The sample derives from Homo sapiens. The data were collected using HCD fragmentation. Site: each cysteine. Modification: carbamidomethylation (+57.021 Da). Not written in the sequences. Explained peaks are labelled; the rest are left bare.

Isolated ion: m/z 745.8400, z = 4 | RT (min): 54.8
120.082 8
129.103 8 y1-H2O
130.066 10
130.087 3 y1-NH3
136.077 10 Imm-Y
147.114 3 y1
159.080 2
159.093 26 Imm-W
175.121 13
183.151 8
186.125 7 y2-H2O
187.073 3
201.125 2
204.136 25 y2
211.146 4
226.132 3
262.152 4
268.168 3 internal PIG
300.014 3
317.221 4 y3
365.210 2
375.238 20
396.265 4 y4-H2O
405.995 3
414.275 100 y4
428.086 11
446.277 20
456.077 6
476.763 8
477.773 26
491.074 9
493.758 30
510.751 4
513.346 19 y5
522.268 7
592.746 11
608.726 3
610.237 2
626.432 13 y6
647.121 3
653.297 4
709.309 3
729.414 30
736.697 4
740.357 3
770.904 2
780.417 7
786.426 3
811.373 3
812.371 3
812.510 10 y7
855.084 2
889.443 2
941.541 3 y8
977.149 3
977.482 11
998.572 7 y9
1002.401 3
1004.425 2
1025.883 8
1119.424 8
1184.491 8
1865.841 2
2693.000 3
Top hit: [Carbamyl]-N[Deamidated]NSKEEDPPRMYCSTEGEWLVPIGK
P(correct): 0.45
Alternatives: [Carbamyl]-NN[Deamidated]SKEEDPPRMYCSTEGEWLVPIGK, 0.30; [Carbamyl]-NNSKEEDPPRMYCSTEGEWLVPIGK at M+1, 0.10
From protein: Ephrin type-A receptor 3 (EPHA3, P29320)
Position in protein: 232-256
Neutral mass: 2979.331 Da